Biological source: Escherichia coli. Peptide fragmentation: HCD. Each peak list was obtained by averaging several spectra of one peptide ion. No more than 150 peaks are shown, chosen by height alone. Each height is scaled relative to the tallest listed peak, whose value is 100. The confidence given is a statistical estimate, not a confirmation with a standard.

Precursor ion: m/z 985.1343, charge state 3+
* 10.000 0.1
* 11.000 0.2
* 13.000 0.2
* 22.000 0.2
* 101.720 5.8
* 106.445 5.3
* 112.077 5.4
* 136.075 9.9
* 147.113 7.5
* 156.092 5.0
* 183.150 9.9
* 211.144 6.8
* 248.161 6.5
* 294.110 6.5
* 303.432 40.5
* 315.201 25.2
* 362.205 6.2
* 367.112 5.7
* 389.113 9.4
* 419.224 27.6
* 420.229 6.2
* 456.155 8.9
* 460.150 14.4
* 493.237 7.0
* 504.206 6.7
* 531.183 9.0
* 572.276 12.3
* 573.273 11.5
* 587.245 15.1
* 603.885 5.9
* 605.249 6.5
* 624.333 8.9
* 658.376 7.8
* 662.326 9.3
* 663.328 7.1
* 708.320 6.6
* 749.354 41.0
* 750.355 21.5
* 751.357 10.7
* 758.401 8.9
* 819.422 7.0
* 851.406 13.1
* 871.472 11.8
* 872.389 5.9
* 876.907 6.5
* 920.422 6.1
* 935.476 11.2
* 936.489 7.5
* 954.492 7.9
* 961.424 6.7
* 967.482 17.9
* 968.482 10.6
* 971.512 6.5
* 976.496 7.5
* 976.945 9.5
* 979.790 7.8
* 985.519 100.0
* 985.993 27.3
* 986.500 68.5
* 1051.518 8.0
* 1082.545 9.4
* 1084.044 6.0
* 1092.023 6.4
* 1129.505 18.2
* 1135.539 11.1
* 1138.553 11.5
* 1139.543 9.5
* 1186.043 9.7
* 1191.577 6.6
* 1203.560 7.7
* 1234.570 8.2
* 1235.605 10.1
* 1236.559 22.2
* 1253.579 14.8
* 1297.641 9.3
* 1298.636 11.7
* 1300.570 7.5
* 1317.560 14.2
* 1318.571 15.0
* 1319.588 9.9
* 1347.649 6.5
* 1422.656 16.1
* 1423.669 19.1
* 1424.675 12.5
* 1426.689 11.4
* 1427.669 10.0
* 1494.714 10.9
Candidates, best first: {"GDALEM[Oxidation]LDREGNPIESQFNYTLEPAK": "90%"}
Modifications: oxidation on M6; Chemical formula: C127H197N33O46S; Explained intensity: 20%; Bond coverage: 10 of 25; Order taken from the database: G1-E5, M6-N12, P13-I14, N19-Y20, T21-E23, P24-A25
Matched peaks: y3 315.20; b10-NH3 1129.51; b12 iso1 1318.57; b12-CH4SO 1253.58; b12 1317.56; y11 iso1 1298.64; y12 1426.69; y8 935.48; y12 iso1 1427.67; imm Y 136.08; b12 iso2 1319.59; y9 1082.55; y11 1297.64; y21++ 1234.57; y6 658.38; y1 147.11; b12-NH3 1300.57; y8 iso1 936.49; b16++ 872.39